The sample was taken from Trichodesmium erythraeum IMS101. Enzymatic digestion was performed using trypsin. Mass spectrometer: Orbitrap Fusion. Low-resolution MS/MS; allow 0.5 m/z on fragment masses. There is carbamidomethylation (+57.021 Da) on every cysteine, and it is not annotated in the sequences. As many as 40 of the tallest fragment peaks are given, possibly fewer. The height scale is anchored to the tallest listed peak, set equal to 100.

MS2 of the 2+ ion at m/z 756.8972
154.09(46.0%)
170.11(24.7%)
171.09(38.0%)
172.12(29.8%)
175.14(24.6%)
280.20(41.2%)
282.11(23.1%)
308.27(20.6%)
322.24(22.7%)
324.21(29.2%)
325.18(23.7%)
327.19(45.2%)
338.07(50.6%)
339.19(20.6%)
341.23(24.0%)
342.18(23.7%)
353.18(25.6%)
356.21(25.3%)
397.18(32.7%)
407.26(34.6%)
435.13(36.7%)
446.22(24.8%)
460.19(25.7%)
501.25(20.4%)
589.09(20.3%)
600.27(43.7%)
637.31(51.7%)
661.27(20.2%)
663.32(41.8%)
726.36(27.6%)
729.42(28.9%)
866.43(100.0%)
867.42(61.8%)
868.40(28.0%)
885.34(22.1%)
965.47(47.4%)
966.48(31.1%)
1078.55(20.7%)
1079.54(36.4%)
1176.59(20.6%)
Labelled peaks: 866.43 (y7); 867.42 (y7 M+1); 637.31 (y11^2); 338.07 (b3); 965.47 (y8); 435.13 (b4); 966.48 (y8 M+1); 446.22 (y4); 175.14 (y1); 1078.55 (y9)
Candidate: [-17.0265]-QEPPLVCFIGTLR (99%)
Modifications: cyclisation to pyroglutamate on the N-terminus; Formula: C69H109N17O19S; Calculated monoisotopic mass: 1511.7806 Da; Intensity explained: 34%; Bond coverage: 7 of 12; Protein: Uncharacterized protein (Tery_3104, Q10ZT7); Protein positions: 15-27; Protein's organism: Trichodesmium erythraeum